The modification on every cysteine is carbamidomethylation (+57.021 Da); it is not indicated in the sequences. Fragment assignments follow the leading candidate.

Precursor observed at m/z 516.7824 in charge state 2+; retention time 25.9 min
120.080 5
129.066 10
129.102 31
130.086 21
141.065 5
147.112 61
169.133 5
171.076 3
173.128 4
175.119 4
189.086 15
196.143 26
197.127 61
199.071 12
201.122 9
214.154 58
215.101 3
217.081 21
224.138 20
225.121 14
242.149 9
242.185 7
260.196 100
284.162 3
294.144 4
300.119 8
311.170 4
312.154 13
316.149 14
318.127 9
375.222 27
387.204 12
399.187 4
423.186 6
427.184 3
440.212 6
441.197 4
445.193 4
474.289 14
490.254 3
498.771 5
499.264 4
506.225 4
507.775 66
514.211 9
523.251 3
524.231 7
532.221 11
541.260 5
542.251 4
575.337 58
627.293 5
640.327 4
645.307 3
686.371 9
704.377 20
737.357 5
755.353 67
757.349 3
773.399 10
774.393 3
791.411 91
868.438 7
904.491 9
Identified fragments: 147.112 y1; 260.196 y2; 375.222 y3; 474.289 y4; 575.337 y5; 704.377 y6; 791.411 y7; 904.491 y8; 242.149 b2; 129.102 y1-H2O; 130.086 y1-NH3; 242.185 y2-H2O; 686.371 y6-H2O; 773.399 y7-H2O; 387.204 y7-H2O²⁺; 224.138 b2-H2O; 225.121 b2-NH3; 311.170 b3-H2O; 312.154 b3-NH3; 440.212 b4-H2O; 441.197 b4-NH3; 541.260 b5-H2O; 640.327 b6-H2O; 755.353 b7-H2O; 868.438 b8-H2O; 214.154 a2; 507.775 p-H2O²⁺; 173.128 internal LS-CO; 189.086 internal SE-CO; 199.071 internal SE-H2O; 201.122 internal LS; 215.101 internal VD; 217.081 internal SE; 300.119 internal SET-H2O; 316.149 internal TVD; 318.127 internal SET; 445.193 internal ETVD
Peptide matches:
1. QLSETVDIK (99%)
Modifications: none
Molecular formula: C44H77N11O17
Error: +0.3 ppm
Share of listed intensity explained: 80%
Protein: K Homology domain-containing protein (vgln-1, Q17832)
Protein positions: 779-787
Precursor neutral mass: 1031.550 Da

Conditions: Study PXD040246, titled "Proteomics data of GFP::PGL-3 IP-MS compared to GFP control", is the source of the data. Organism(s): Caenorhabditis elegans. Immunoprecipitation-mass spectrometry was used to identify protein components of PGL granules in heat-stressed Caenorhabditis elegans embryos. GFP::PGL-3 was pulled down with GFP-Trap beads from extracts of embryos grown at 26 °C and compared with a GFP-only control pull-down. The sample: material: embryos; treatment: heat stress (26 °C); extract: GFP-Trap immunoprecipitation. The digest was prepared with trypsin. Acquisition: HCD on Orbitrap Exploris 480.